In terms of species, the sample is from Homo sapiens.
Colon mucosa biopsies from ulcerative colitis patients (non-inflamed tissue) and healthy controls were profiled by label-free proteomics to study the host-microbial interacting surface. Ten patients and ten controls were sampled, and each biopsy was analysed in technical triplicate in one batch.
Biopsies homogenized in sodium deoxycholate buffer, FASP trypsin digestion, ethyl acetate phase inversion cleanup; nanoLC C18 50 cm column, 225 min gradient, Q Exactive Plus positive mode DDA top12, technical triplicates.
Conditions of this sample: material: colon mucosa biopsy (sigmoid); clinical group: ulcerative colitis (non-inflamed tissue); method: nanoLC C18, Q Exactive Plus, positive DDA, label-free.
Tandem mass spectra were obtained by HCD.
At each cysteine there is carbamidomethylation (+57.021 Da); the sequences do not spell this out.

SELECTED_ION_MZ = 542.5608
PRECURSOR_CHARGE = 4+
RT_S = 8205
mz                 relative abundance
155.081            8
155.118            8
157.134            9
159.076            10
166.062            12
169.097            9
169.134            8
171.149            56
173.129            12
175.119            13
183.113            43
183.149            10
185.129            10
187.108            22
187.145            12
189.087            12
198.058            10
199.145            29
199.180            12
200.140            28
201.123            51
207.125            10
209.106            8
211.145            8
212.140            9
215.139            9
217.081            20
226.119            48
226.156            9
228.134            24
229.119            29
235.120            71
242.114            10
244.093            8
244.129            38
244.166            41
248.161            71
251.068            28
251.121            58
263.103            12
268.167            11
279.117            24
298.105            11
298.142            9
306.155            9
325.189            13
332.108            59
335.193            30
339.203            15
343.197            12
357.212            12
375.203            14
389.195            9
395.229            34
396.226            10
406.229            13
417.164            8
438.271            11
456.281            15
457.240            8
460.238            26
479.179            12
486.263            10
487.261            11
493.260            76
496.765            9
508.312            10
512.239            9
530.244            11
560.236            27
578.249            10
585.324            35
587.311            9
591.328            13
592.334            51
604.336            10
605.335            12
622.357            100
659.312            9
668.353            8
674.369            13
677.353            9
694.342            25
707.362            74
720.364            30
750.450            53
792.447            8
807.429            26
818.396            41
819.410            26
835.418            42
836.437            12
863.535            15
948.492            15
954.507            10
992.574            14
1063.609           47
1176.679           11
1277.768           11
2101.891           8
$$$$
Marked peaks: y2 +TK at 248.161, y3 +F at 395.229, y4 +L at 508.312, y5 +N at 622.357, y6 +K at 750.450, y7 +I at 863.535, y8 +E at 992.574, y9 +A at 1063.609, y10 +I at 1176.679, y11 +T at 1277.768, y16 3+ at 604.336, b2 +LD at 229.119, b3 +K at 357.212, b4 +V at 456.281, b5 +E at 585.324, b18 3+ at 674.369, y5-NH3 at 605.335, b3-H2O at 339.203, b4-H2O at 438.271, b9-H2O 2+ at 487.261, a2 at 201.123, int(PHA) at 306.155, int(DKV) at 343.197, int(NLF) at 375.203, int(PHATIA) at 591.328
Suggested sequence: LDKVEPHATIAEIKNLFTK
Conf.: 99%
Formula: C99H163N25O29
Theoretical neutral mass: 2166.2049 Da
Intensity explained: 29%
Species: Homo sapiens
Precursor neutral mass: 2166.214 Da
Residues whose order the peaks leave open: L1-D2, P6-A8